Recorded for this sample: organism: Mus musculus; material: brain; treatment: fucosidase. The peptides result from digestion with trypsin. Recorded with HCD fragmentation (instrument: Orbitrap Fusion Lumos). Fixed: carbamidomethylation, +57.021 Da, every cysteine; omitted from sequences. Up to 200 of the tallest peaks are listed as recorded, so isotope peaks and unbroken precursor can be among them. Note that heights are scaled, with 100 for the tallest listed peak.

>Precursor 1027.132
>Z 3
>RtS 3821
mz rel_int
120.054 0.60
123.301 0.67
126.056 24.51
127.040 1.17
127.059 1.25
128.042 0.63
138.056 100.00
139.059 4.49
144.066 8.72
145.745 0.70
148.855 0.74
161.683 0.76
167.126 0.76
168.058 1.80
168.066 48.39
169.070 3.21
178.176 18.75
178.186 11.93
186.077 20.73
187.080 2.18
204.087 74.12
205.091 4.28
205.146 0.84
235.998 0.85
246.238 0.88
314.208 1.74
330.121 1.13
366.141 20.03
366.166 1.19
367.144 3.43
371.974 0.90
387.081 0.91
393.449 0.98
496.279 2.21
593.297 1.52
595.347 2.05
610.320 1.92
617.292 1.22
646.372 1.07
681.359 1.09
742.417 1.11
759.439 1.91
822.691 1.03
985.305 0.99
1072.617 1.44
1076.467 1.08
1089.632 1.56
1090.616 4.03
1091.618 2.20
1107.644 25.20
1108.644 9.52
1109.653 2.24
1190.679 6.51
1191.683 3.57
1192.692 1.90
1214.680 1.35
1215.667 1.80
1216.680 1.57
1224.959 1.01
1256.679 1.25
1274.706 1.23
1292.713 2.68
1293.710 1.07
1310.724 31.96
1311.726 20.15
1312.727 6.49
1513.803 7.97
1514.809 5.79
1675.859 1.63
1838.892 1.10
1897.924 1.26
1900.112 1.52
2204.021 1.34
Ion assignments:
oxonium HexNAc fragment 138.056
oxonium HexNAc fragment 13C 139.059
oxonium HexNAc fragment 144.066
oxonium HexNAc-2H2O 168.066
oxonium HexNAc-2H2O 13C 169.070
oxonium HexNAc-H2O 186.077
oxonium HexNAc-H2O 13C 187.080
oxonium HexNAc 204.087
oxonium HexNAc 13C 205.091
b3 314.208
oxonium HexHexNAc 366.141
oxonium HexHexNAc 13C 367.144
y4 496.279
y5-NH3 593.297
b6-NH3 595.347
y5 610.320
y6 681.359
b7-NH3 742.417
b7 759.439
Y0 1107.644
Y0 13C 1108.644
Y0 13C2 1109.653
Y1 1310.724
Y1 13C 1311.726
Y1 13C2 1312.727
Y2 1513.803
Y2 13C 1514.809
Y3 1675.859
Rank 1: VLTLANFTTK with an N-glycan of about 1972 Da, composition not settled
How sure: highly likely
Runners-up: none
Observed mass: 3078.374 Da